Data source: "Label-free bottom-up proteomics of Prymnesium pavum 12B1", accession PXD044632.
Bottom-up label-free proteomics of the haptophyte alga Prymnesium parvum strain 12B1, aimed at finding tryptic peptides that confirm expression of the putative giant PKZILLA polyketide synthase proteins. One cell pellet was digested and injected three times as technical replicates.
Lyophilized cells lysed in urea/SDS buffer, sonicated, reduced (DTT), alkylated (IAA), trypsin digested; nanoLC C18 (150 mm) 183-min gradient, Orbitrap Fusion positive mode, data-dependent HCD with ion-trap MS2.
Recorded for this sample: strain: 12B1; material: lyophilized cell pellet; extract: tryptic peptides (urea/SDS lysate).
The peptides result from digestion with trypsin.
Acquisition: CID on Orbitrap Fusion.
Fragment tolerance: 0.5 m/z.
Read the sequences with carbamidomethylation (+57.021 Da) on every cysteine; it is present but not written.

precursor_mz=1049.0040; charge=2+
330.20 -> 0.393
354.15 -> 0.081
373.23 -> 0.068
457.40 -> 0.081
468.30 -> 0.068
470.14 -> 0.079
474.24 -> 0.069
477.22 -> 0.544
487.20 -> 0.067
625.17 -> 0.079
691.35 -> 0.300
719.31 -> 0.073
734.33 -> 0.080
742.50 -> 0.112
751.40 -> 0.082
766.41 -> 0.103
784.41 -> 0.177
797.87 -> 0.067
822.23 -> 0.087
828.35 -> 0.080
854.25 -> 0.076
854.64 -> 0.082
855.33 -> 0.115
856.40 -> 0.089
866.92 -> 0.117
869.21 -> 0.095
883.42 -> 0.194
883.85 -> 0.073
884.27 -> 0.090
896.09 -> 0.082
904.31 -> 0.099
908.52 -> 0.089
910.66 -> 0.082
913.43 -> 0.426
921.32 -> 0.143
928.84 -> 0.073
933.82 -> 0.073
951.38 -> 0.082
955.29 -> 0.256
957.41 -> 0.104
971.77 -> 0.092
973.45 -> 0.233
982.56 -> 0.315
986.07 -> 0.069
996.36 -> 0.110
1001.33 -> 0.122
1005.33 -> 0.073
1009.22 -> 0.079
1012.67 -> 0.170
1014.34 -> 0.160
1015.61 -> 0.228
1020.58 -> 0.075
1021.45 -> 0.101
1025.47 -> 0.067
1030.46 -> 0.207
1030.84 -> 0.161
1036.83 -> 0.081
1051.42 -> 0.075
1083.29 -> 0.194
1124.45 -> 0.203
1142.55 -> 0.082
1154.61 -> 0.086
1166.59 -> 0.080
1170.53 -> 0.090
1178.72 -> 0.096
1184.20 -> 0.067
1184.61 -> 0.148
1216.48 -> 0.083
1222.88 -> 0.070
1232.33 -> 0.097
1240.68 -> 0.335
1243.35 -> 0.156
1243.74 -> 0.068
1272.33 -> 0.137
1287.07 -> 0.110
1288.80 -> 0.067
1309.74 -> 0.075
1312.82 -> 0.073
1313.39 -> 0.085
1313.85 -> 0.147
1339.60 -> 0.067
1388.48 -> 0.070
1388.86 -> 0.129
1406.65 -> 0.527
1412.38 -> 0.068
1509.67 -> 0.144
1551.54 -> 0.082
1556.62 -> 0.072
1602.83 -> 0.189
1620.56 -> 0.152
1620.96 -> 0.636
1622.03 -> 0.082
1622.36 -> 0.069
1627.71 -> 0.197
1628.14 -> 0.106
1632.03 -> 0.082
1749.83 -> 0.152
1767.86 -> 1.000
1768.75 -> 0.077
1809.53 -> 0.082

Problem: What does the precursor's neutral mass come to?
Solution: 2095.993 Da = 2 × (m/z − 1.00728).

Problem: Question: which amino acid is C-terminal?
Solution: D, aspartate.

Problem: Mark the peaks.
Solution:
  330.20 y3
  477.22 y4
  691.35 y6
  854.25 y7
  955.29 y8
  1083.29 y9
  1184.61 y10
  1313.39 y11
  1627.71 y14
  470.14 b5
  784.41 b8
  913.43 b9
  1014.34 b10
  1142.55 b11
  1243.74 b12
  1406.65 b13
  1620.96 b15
  1767.86 b16
  1166.59 y10-H2O
  766.41 b8-H2O
  996.36 b10-H2O
  1124.45 b11-H2O
  1388.48 b13-H2O
  1602.83 b15-H2O
  1749.83 b16-H2O
  1622.03 b15 iso1
  1768.75 b16 iso1

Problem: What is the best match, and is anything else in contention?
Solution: AIDGISQVETQTYTLM[Oxidation]PVD [confident]

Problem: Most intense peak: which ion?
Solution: It is b16 at m/z 1767.86: the first 16 residues (AIDGISQVETQTYTLM), charge 1+.

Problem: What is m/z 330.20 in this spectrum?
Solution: m/z 330.20 is identified as y3, representing the last 3 residues (PVD), charge 1+.

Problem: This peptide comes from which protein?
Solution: Stress-response A/B barrel domain-containing protein (AB1Y20_008995, A0AB34JZ42), residues 130 to 148.